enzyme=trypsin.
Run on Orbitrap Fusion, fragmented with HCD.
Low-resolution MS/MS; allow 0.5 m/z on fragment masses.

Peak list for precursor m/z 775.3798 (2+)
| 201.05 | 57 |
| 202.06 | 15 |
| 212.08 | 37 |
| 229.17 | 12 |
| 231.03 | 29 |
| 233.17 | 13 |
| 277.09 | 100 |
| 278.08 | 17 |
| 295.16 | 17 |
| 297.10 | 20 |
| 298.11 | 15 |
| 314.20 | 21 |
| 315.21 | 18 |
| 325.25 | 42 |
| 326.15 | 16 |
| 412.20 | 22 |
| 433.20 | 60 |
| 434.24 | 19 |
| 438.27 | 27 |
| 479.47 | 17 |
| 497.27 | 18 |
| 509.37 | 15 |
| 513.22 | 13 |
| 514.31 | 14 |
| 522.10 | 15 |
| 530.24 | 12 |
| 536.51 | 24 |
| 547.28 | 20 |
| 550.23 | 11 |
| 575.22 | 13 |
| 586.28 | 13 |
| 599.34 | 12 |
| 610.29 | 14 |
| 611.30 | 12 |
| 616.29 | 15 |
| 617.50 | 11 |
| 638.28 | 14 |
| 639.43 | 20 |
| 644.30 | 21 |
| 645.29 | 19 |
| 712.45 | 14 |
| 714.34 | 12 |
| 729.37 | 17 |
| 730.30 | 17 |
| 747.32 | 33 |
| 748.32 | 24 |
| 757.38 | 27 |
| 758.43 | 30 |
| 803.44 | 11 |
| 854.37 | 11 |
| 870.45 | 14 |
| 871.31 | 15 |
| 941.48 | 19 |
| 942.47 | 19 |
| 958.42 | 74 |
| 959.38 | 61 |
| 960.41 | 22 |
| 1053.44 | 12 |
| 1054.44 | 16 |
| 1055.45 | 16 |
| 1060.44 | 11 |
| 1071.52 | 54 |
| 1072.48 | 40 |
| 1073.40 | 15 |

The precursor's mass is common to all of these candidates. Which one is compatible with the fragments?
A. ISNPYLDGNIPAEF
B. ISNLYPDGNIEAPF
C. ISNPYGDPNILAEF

Option C. Per candidate, the matched b and y ions number 7 for A, 5 for B and 10 for C.

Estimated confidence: near certain, 99%
Fragment matches: 295.16 y2 | 803.44 y7 | 201.05 b2 | 412.20 b4 | 575.22 b5 | 747.32 b7 | 958.42 b9 | 1071.52 b10 | 277.09 y2-H2O | 297.10 b3-H2O | 729.37 b7-H2O | 730.30 b7-NH3 | 941.48 b9-NH3 | 1053.44 b10-H2O | 1054.44 b10-NH3 | 547.28 a5 | 1072.48 b10 isotope